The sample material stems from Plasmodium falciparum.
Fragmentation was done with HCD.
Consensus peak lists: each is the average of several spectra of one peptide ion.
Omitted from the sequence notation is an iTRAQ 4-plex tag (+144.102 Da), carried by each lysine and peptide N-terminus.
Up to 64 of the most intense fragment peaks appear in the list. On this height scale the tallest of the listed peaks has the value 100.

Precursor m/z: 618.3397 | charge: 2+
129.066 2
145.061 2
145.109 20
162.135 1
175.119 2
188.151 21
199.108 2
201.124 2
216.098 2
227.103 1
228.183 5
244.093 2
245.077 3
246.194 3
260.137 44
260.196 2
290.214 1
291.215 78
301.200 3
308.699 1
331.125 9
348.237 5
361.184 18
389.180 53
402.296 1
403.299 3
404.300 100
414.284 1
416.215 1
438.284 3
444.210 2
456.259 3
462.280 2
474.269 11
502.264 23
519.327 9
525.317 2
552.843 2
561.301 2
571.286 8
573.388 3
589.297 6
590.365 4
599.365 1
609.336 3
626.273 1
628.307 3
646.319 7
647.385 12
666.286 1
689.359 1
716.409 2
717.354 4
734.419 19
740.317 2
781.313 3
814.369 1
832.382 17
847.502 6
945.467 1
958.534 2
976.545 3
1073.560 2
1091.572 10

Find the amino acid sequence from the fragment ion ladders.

Neutral precursor mass: 1234.665 Da, from m/z 618.3397 at charge 2+.

y ions read from the C-terminal end; the starting point is water plus a proton (19.018):
y1 291.215: +272.197 = K(+144.10)
y2 404.300: +113.085 = L/I
y3 519.327: +115.027 = D
y4 590.365: +71.038 = A
y5 647.385: +57.020 = G
y6 734.419: +87.034 = S
y7 847.502: +113.083 = L/I
y8 976.545: +129.043 = E
Delta (MH+ - last y): 259.13 = D with the terminal +144.10

b ions, from the N-terminus, starting at a proton (1.007):
b1 260.137: +259.130 = D with the terminal +144.10
b2 389.180: +129.043 = E
b3 502.264: +113.084 = L/I
b4 589.297: +87.033 = S
b5 646.319: +57.022 = G
b6 717.354: +71.035 = A
b7 832.382: +115.028 = D
b8 945.467: +113.085 = L/I
Spacing between the final b ion and MH+ minus water: 272.19 = K(+144.10)

Calculated mass 1234.665 Da; matched peptide DELSGADIK. These steps cannot tell L from I.

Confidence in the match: 99%
Explained peaks: {"internal-GA": 129.066, "internal-SG": 145.061, "intact tag": 145.109, "internal-LS": 201.124, "internal-SGA": 216.098, "internal-GAD": 244.093, "b1": 260.137, "y1": 291.215, "internal-SGAD": 331.125, "a2": 361.184, "b2": 389.180, "y2": 404.300, "a3": 474.269, "b3": 502.264, "y3": 519.327, "a4": 561.301, "b4-H2O": 571.286, "b4": 589.297, "y4": 590.365, "precursor-H2O²⁺": 609.336, "b5-H2O": 628.307, "b5": 646.319, "y5": 647.385, "a6": 689.359, "y6-H2O": 716.409, "b6": 717.354, "y6": 734.419, "b7-H2O": 814.369, "b7": 832.382, "y7": 847.502, "b8": 945.467, "y8-H2O": 958.534, "y8": 976.545}